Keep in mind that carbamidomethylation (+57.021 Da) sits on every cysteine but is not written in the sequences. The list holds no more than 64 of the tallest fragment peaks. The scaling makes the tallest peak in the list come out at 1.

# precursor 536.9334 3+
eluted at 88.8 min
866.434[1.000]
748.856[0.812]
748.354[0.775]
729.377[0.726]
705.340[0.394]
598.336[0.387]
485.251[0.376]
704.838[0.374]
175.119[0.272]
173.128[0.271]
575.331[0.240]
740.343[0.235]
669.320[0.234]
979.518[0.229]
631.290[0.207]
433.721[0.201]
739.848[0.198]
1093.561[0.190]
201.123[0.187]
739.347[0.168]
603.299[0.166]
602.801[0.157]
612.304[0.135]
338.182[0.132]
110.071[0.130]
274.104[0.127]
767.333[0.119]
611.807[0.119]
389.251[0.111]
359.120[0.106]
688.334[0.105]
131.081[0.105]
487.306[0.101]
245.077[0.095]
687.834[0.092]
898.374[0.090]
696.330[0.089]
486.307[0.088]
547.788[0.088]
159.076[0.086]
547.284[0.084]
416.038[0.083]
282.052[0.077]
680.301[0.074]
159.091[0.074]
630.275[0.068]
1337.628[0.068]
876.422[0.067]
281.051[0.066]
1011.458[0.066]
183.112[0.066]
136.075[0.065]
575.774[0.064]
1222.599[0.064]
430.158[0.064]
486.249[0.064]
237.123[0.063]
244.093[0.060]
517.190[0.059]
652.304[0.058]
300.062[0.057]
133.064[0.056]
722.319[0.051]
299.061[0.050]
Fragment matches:
| m/z | ion |
|---|---|
| 175.12 | y1 +R |
| 338.18 | y2 +Y |
| 485.25 | y3 +F |
| 598.34 | y4 +I |
| 729.38 | y5 +M |
| 866.43 | y6 +H |
| 433.72 | y6^2 |
| 979.52 | y7 +L |
| 1093.56 | y8 +N |
| 547.28 | y8^2 |
| 1222.60 | y9 +E |
| 611.81 | y9^2 |
| 1337.63 | y10 +D |
| 669.32 | y10^2 |
| 704.84 | y11^2 +A |
| 748.35 | y12^2 +S |
| 201.12 | b2 +IS |
| 630.28 | b6 |
| 1011.46 | b9 +LHM |
| 602.80 | y9-H2O^2 |
| 696.33 | y11-NH3^2 |
| 739.35 | y12-H2O^2 |
| 739.85 | y12-NH3^2 |
| 183.11 | b2-H2O |
| 173.13 | a2 |
| 131.08 | internal-SA-CO |
| 159.08 | internal-SA |
| 244.09 | internal-EN |
| 245.08 | internal-DE |
| 274.10 | internal-SAD |
| 359.12 | internal-DEN |
| 430.16 | internal-ADEN |
| 110.07 | imm(H) |
| 136.08 | imm(Y) |
| 547.79 | y8^2+i |
| 603.30 | y9-H2O^2+i |
| 612.30 | y9^2+i |
| 705.34 | y11^2+i |
| 740.34 | y12-NH3^2+i |
| 748.86 | y12^2+i |
Shortlist:
1. ISADENLHMIFYR [confident]
Modified residues: none
Theoretical neutral mass: 1607.7766 Da
Precursor mass error: +1.1 ppm
Species: Mycobacterium tuberculosis
Neutral mass: 1607.778 Da

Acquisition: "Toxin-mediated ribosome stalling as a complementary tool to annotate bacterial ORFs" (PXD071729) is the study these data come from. This sample is of Mycobacterium tuberculosis H37Rv origin. The enzyme used for digestion was trypsin. Note that the instrument was Orbitrap Eclipse.